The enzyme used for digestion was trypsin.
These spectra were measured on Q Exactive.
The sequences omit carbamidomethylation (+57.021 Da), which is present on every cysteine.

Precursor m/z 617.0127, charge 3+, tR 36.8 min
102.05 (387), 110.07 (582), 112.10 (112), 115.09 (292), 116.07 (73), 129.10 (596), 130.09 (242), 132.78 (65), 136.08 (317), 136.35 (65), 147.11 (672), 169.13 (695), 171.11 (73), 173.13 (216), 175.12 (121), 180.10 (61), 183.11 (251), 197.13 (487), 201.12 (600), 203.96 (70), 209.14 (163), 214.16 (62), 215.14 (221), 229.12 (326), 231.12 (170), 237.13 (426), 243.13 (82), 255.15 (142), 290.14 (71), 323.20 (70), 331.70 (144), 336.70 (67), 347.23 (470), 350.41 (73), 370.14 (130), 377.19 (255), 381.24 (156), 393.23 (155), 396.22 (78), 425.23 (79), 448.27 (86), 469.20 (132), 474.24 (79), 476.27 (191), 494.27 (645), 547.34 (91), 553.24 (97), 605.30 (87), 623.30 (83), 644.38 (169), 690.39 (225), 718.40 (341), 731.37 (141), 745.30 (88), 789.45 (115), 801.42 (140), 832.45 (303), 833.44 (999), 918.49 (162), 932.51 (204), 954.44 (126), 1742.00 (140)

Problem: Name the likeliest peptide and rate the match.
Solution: EKHVPVVEVNGNTVTVK, probability 0.99

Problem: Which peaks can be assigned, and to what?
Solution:
m/z 147.11: y1
m/z 494.27: b4
m/z 129.10: y1-H2O
m/z 110.07: immonium H
m/z 347.23: y3
m/z 102.05: a1
m/z 718.40: y7
m/z 832.45: y8
m/z 377.19: b3-H2O
m/z 130.09: y1-NH3
m/z 690.39: b6
m/z 215.14: y4-NH3²⁺
m/z 476.27: b4-H2O
m/z 918.49: b8
m/z 789.45: b7
m/z 547.34: y5
m/z 336.70: b6-H2O²⁺

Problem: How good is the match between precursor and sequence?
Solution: Taking 617.0108 as the calculated m/z, the error equals +3.1 ppm.

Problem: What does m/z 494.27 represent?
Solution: Assignment for m/z 494.27: b4, i.e. the first 4 residues (EKHV), charge 1+.

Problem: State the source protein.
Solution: Desulfoferrodoxin/neelaredoxin (TPE_0071, S6A7S0, Treponema pedis), residues 48 to 64.

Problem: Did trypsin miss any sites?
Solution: The sequence shows 1: after K2.